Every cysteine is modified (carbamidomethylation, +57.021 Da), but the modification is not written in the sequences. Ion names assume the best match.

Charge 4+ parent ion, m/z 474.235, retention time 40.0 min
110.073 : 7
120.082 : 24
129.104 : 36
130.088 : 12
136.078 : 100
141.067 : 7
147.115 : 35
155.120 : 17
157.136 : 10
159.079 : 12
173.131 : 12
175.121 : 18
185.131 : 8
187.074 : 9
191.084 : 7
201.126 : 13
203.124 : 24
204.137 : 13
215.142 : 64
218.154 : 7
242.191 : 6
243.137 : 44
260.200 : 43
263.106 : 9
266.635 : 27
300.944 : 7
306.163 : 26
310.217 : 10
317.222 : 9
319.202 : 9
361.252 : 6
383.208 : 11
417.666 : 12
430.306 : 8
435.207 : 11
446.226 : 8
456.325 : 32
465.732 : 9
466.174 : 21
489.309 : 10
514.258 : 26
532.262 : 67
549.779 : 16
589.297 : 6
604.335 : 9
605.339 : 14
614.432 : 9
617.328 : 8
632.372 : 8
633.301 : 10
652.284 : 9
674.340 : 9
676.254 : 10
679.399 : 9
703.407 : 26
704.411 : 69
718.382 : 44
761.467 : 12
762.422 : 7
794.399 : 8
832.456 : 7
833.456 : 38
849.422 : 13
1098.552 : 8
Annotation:
| m/z | ion |
|---|---|
| 175.121 | y1 +R |
| 306.163 | y2 +M |
| 435.207 | y3 +E |
| 532.262 | y4 +P |
| 266.635 | y4 2+ |
| 383.208 | b7 2+ |
| 514.258 | b9 2+ +FD |
| 1098.552 | b10 +A |
| 549.779 | b10 2+ |
| 110.073 | H immonium |
| 120.082 | F immonium |
| 136.078 | Y immonium |
Shortlist:
#1 KTHNQGVFDAYTPEMR	0.99
Calculated monoisotopic mass: 1892.8839 Da
Matched intensity: 28%
Bond coverage: 7 of 15
Measured neutral mass: 1892.911 Da

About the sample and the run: Sample conditions: material: bacterial cells; medium: meat simulation medium; time: exponential growth phase. The proteins had been digested by trypsin. MS/MS on Q Exactive HF-X, fragmentation by HCD.